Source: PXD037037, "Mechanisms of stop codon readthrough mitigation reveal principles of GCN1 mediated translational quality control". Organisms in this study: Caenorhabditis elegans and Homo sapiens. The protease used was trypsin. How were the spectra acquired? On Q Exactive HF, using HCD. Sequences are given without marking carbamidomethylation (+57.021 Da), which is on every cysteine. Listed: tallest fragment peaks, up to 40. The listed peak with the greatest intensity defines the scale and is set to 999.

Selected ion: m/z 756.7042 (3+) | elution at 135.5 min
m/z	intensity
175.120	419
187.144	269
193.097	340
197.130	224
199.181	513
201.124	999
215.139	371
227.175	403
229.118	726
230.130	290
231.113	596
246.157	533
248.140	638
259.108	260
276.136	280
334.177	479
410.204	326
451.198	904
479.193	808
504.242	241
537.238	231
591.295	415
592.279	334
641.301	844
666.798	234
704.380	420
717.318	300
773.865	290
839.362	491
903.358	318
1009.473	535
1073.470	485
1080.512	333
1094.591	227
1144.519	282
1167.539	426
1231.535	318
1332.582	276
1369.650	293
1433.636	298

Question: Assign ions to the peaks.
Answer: 175.12 [y1], 246.16 [y2], 504.24 [y4], 641.30 [y5], 903.36 [y7], 1073.47 [y9], 537.24 [y9 2+], 1144.52 [y10], 1231.54 [y11], 1332.58 [y12], 666.80 [y12 2+], 1433.64 [y13], 717.32 [y13 2+], 773.87 [y14 2+], 276.14 [b2], 839.36 [y7-CH4SO], 1009.47 [y9-CH4SO], 1080.51 [y10-CH4SO], 1167.54 [y11-CH4SO], 259.11 [b2-NH3], 479.19 [b4-NH3], 591.30 [b5-H2O], 592.28 [b5-NH3], 704.38 [b6-H2O], 248.14 [a2], 187.14 [int LT-CO], 197.13 [int LT-H2O], 199.18 [int LI-CO], 215.14 [int LT], 227.18 [int LI], 334.18 [int GYL]

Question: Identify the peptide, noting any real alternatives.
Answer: {"QFGYLILTTSAGIM[+15.9949]DHEEAR": "99%"}